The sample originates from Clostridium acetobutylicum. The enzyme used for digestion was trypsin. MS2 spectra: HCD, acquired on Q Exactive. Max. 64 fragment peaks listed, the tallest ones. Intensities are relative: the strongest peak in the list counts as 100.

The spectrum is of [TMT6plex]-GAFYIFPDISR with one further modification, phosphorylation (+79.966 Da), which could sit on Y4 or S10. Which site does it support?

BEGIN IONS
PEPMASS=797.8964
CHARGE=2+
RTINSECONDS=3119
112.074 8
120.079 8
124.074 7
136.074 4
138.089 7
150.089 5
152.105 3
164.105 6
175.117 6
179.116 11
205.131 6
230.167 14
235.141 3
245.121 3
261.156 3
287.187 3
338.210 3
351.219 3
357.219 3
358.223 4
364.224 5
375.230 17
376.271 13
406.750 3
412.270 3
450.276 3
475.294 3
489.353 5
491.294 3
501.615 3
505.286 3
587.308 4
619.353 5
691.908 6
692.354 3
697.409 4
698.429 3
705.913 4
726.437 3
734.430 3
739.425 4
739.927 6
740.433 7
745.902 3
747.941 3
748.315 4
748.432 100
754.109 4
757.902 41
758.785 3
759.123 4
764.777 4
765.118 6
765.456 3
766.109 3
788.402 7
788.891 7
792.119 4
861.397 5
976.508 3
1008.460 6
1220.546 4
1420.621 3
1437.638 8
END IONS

Agreement with y3 at 375.230, b5 at 861.397 and b6 at 1008.460 is found for Y4 but not for S10. The site turns out to be Y4: [TMT6plex]-GAFY[Phospho]IFPDISR.

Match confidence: 0.99
Fragment annotation:
- 175.117: y1
- 375.230: y3
- 587.308: y5
- 287.187: b1
- 358.223: b2
- 505.286: b3
- 748.315: b4
- 861.397: b5
- 1008.460: b6
- 1220.546: b8
- 245.121: y2-NH3
- 357.219: y3-H2O
- 120.079: immonium F
- 136.074: immonium Y
- 230.167: tag ion